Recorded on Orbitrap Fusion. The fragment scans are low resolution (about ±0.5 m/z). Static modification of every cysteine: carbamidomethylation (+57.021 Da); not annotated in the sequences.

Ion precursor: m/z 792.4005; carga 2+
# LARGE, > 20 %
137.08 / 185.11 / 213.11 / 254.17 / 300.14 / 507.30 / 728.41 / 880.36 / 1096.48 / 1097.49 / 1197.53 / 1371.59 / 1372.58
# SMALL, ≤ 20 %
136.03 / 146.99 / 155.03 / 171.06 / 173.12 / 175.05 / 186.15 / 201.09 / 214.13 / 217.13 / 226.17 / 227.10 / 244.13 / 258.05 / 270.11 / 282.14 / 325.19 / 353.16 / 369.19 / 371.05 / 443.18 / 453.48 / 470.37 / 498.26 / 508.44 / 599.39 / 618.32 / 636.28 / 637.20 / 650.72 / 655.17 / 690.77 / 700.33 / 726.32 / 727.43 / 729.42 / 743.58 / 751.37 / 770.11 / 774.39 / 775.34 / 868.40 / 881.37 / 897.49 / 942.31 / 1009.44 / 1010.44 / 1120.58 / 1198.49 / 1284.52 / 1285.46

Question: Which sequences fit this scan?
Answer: VLSSTSEEDEPGVVK[Label:13C(6)15N(2)], probability 99%

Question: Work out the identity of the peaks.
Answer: y1-H2O 137.08; y1 155.03; a2 185.11; b2 213.11; y2 254.17; b3-H2O 282.14; b3 300.14; y3 353.16; b4-H2O 369.19; y5 507.30; y5 iso1 508.44; y11(2+) 599.39; y6-H2O 618.32; y6 636.28; y6 iso1 637.20; y7 751.37; y8 880.36; y8 iso1 881.37; y9 1009.44; y9 iso1 1010.44; y10 1096.48; y10 iso1 1097.49; y11 1197.53; y11 iso1 1198.49; y12 1284.52; y12 iso1 1285.46; y13 1371.59; y13 iso1 1372.58